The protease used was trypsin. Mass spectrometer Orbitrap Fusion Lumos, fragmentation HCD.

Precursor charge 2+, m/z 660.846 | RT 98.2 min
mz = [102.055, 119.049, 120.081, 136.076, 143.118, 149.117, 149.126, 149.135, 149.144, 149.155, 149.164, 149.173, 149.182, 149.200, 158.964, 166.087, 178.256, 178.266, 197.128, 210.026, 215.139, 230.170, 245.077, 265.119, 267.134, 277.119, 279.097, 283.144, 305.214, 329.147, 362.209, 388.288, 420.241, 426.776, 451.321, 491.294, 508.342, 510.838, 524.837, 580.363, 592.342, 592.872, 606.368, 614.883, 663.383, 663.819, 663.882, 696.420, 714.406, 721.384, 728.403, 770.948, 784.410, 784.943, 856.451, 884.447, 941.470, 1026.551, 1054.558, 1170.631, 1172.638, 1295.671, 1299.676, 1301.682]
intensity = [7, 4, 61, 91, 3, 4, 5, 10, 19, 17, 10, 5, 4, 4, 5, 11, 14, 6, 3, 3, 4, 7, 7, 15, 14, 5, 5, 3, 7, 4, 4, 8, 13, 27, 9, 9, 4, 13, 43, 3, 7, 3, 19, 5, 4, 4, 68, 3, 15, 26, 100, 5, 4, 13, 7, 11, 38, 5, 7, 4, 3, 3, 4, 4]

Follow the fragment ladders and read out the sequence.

Taking the precursor at m/z 660.846 with its charge of 2+, we get a neutral mass of 1319.677 Da.

The b-ion series, read from the N-terminus, with a start of 1.007 (one proton):
b1 491.294: +490.287 = W with the terminal +304.21
b2 592.342: +101.048 = T
b3 721.384: +129.042 = E
b4 884.447: +163.063 = Y
b5 941.470: +57.023 = G
b6 1054.558: +113.088 = L/I
Interval from the last b ion to the full peptide (MH+ less H2O): 248.12 = possibly F + T (order not shown)

That gives [TMTpro]-WTEYGL[248.12]; these steps do not settle the rest. L is written for L/I.

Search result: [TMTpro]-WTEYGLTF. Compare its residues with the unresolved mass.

Gap 248.12 -> TF (248.116)
Total: 1319.672 Da calculated, 1319.677 Da from the precursor.

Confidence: 99%
What each peak is:
| m/z | ion |
|---|---|
| 166.087 | y1+ |
| 267.134 | y2+ |
| 491.294 | b1+ |
| 592.342 | b2+ |
| 721.384 | b3+ |
| 884.447 | b4+ |
| 941.470 | b5+ |
| 1054.558 | b6+ |
| 362.209 | y3-H2O+ |
| 856.451 | a4+ |
| 102.055 | imm(E) |
| 120.081 | imm(F) |
| 136.076 | imm(Y) |
| 305.214 | intact tag |